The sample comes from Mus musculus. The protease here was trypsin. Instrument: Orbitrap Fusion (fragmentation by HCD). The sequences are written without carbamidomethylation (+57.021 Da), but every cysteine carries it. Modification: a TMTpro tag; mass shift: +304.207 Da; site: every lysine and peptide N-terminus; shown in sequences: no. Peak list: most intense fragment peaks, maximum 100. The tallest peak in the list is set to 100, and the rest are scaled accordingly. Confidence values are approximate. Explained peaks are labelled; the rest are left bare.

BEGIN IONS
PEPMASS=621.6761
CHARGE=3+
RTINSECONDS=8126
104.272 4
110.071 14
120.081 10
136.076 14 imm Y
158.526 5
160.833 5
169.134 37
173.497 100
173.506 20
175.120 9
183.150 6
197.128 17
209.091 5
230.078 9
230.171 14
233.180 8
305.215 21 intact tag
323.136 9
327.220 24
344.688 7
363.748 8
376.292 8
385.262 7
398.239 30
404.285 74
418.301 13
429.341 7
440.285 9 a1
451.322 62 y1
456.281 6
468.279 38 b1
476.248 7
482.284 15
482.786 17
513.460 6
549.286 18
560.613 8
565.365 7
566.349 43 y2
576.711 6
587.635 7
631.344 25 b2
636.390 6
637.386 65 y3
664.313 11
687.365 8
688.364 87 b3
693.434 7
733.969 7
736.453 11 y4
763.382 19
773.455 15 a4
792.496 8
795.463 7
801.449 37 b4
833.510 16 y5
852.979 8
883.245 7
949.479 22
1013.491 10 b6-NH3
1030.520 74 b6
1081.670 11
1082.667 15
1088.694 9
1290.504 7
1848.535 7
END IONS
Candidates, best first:
- YYGINDPVADK	very strong, 99%
Formula: C73[13C]14H133N15[15N]4O25 | Explained intensity: 43% | Source protein: Pre-mRNA-splicing factor RBM22 (Rbm22, Q8BHS3) | Location: 202-212 | Order not shown by the fragments: N5-D6
Looks chimeric with: VPTPNVSVVDLTCR, charge 3, m/z 621.01; its peaks: 175.120 y1 | 549.286 y4 | 664.313 y5 | 763.382 y6 | 949.479 y8